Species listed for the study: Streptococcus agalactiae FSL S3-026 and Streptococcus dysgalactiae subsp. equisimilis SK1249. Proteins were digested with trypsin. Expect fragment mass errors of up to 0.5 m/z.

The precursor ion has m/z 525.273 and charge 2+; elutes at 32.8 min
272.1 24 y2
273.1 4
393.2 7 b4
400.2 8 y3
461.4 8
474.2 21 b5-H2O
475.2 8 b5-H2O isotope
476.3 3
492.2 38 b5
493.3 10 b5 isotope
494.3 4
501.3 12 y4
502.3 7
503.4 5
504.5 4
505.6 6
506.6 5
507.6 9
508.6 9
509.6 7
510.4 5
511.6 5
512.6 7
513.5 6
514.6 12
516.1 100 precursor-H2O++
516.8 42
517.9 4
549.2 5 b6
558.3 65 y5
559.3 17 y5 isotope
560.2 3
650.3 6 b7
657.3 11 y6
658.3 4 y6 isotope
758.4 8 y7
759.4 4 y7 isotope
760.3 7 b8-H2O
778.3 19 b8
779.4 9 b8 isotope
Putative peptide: AGYTVGTQPR
Probability correct: 0.99
Competing matches: none
Modified residues: none | Explained intensity: 71% | Bonds covered: 6 of 9 | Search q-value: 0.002